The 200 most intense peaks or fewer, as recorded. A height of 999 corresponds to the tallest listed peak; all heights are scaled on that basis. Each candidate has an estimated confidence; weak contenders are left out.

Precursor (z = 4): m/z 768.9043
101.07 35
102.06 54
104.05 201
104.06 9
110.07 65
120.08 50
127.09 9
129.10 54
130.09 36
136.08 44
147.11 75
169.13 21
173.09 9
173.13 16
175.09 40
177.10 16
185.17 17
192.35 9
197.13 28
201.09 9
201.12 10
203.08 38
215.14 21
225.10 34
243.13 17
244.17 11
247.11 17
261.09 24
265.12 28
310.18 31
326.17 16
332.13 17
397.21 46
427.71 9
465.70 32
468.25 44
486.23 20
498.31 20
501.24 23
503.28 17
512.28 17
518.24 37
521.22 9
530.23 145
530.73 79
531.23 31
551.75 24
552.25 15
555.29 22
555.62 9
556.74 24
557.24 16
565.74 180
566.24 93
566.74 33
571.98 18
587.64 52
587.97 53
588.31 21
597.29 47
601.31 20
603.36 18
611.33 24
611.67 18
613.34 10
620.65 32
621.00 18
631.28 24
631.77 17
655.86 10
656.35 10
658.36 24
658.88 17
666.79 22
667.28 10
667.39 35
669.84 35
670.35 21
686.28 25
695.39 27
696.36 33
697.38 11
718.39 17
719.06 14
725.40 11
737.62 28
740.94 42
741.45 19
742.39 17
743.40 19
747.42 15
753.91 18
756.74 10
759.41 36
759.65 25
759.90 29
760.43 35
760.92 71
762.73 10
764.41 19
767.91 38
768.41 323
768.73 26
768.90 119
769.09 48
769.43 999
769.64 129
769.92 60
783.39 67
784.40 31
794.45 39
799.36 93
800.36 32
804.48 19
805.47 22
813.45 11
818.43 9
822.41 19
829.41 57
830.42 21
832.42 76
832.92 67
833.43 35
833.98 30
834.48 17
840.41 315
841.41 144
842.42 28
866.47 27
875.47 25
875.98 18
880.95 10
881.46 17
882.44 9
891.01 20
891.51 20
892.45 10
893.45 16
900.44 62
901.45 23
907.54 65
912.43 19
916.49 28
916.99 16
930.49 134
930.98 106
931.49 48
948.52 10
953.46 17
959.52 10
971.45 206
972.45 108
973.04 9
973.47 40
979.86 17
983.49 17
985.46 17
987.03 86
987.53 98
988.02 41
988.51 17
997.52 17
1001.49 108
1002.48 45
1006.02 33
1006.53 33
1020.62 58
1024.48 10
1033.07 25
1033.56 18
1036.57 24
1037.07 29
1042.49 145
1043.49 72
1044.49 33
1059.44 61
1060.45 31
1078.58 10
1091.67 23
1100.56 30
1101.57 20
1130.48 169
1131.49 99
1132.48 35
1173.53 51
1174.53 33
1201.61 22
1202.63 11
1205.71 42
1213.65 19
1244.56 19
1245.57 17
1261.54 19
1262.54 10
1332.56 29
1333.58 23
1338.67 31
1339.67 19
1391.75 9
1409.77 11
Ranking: {"SHFDGVRALAFHPVEPVLVTASEDHTLK": "firm, 99%"}
Monoisotopic mass: 3071.5829 Da
Precursor error: +1.7 ppm
Share of listed intensity explained: 22%
Bond coverage: 16 of 27
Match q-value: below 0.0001
Organism: Mus musculus
Ion assignments:
102.06 immonium E
110.07 immonium H
120.08 immonium F
129.10 y1-H2O
130.09 y1-NH3
147.11 y1
225.10 b2
326.17 internal-PVE
498.31 y4
501.24 y9++
512.28 b14+++
555.29 b15+++
555.62 b15+++ isotope
587.64 b16+++
587.97 b16+++ isotope
588.31 b16+++ 2nd isotope
601.31 b11++
613.34 y5
620.65 b17+++
658.36 b18+++
669.84 b12++
670.35 b12++ isotope
697.38 y19+++
742.39 y6
764.41 p-H2O++++
768.90 p++++
829.41 y7
830.42 y7 isotope
832.42 b15++
832.92 b15++ isotope
833.43 b15++ 2nd isotope
880.95 b16++
881.46 b16++ isotope
882.44 y8-H2O
900.44 y8
901.45 y8 isotope
930.49 b17++
987.03 b18++
987.53 b18++ isotope
988.02 b18++ 2nd isotope
1001.49 y9
1036.57 b19++
1037.07 b19++ isotope
1078.58 b20-NH3++
1100.56 y10
1201.61 b11
1213.65 y11
1338.67 b12
1339.67 b12 isotope
1391.75 y13-H2O
1409.77 y13
Another precursor seems to contribute: ASSHSTDLMEAMAMGSVEASYK (3+), giving y2 310.18, y3 397.21, y4 468.25, y5 597.29, b7 686.28, y6 696.36, y7 783.39, b8 799.36, y8 840.41, y9 971.45, y10 1042.49, b10 1059.44, b11 1130.48, y11 1173.53, y12 1244.56, b13 1332.56

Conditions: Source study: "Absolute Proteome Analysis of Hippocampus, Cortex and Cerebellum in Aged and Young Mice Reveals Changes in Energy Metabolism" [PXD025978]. Sampled organism(s): Mus musculus. Sample details: strain: C57BL/10J; extract: SDS lysate, MED FASP LysC and trypsin digest. Digestion: trypsin. Note that the data were acquired on Q Exactive HF with HCD fragmentation.